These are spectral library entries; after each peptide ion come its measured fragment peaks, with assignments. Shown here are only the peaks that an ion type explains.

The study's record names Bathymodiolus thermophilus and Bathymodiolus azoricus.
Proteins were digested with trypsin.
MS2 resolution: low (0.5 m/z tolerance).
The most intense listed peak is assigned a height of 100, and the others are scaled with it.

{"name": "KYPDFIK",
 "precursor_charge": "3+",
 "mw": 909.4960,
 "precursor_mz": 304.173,
 "peak_list": [[129.24,4,"y1-H2O"],[147.19,48,"y1"],[204.26,23,"y3(2+)"],[252.70,38,"b4(2+) or y4-H2O(2+)"],[260.28,47,"y2"],[298.26,14,"precursor-H2O(3+)"],[317.33,4,"b5-H2O(2+)"],[326.17,24,"b5(2+)"],[373.72,100,"b6-H2O(2+)"],[407.30,35,"y3"],[504.25,44,"b4"],[505.38,2,"b4 M+1"]]}
Certainty: firm, 99%

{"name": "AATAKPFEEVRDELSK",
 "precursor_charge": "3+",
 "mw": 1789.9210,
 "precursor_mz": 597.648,
 "peak_list": [[244.12,7,"b3"],[297.19,12,"b4-H2O"],[347.40,11,"y3"],[423.98,91,"y7(2+)"],[476.31,17,"y4"],[488.34,13,"y8(2+)"],[550.57,89,"y14(3+)"],[658.59,34,"b12(2+)"],[675.00,100,"y11(2+)"],[722.97,19,"b13(2+)"],[729.92,9,"y12-H2O(2+)"],[739.16,40,"y12(2+)"],[774.59,47,"y13(2+)"],[779.74,22,"b14(2+)"],[823.15,29,"b15(2+)"],[825.28,45,"y14(2+)"],[927.52,7,"b9-H2O"],[945.47,18,"b9"],[946.64,5,"b9 M+1"]]}
Certainty: firm, 99%

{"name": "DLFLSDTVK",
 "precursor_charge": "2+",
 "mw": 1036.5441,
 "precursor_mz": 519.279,
 "peak_list": [[201.18,22,"a2"],[229.05,23,"b2"],[358.13,3,"b3-H2O"],[376.32,17,"b3"],[405.26,11,"y7(2+)"],[445.36,3,"y4-NH3"],[462.30,11,"y4"],[489.19,19,"b4"],[510.28,34,"precursor-H2O(2+)"],[549.33,39,"y5"],[662.42,57,"y6"],[663.50,1,"y6 M+1"],[809.44,100,"y7"],[891.48,3,"b8"]]}
Certainty: firm, 99%

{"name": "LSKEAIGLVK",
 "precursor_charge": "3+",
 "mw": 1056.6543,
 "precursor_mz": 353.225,
 "peak_list": [[147.13,7,"y1"],[201.19,4,"b2"],[208.70,8,"y4(2+)"],[246.21,12,"y2"],[265.35,12,"b5(2+) or y5(2+)"],[321.68,34,"b6(2+)"],[416.37,83,"y4"],[417.39,12,"y4 M+1"],[429.35,19,"y8(2+)"],[458.41,5,"b4"],[473.03,100,"y9(2+)"],[529.34,26,"b5 or y5"],[642.39,10,"b6"]]}
Certainty: firm, 99%